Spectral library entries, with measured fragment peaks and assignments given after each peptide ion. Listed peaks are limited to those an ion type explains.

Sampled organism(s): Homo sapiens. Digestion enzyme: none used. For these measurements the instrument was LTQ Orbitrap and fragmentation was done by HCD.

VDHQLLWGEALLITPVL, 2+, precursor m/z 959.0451
110.071 15 imm(H)
328.222 100 y(3)
429.267 40 y(4)
480.217 65 b(4)
593.301 85 b(5)
706.388 76 b(6)
892.466 59 b(7)
1149.563 70 b(10)
1262.649 72 b(11)
ID confidence: almost certain

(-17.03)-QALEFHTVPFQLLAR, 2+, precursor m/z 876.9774
110.071 23 imm(H)
120.080 7 imm(F)
175.118 8 y(1)
221.103 3 HT-H2O internal
239.113 4 HT internal
243.133 8 LE internal
246.155 3 y(2)
257.139 6 FH-CO internal
268.165 3 a(3)
285.134 6 FH internal
296.159 12 b(3)
359.239 4 y(3)
368.170 4 FHT-H2O internal
373.186 8 PFQ internal
386.183 3 FHT internal
425.201 12 b(4)
472.323 4 y(4)
486.270 5 PFQL internal
572.269 3 b(5)
582.338 7 y(10)-H2O²⁺
591.343 6 y(10)²⁺
600.377 3 y(5)
655.871 4 y(11)-H2O²⁺
681.333 11 a(6)
709.329 17 b(6)
747.454 3 y(6)
782.382 5 a(7)
792.365 15 b(7)-H2O
810.375 16 b(7)
827.475 4 y(7)-NH3
844.501 100 y(7)
867.964 8 prec-H2O²⁺
891.433 12 b(8)-H2O
909.447 7 b(8)
943.568 34 y(8)
1026.608 5 y(9)-H2O
1044.616 56 y(9)
1163.661 4 y(10)-H2O
1181.675 26 y(10)
1328.746 5 y(11)
ID confidence: almost certain

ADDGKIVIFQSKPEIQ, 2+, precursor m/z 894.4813
120.080 71 imm(F)
147.076 31 y(1)
260.159 36 y(2)
301.149 27 DGK internal
340.185 49 PEI internal
359.117 17 b(4)
363.164 15 FQS internal
389.215 27 IFQ internal
414.234 18 DGKI internal
469.202 24 b(5)-H2O
486.255 98 y(4)
487.214 55 b(5)
572.302 17 a(6)
582.286 32 b(6)-H2O
600.296 100 b(6)
614.349 16 y(5)
699.365 65 b(7)
701.381 33 y(6)
812.443 28 b(8)
976.504 48 y(8)
1089.588 34 y(9)
1188.659 34 y(10)
ID confidence: almost certain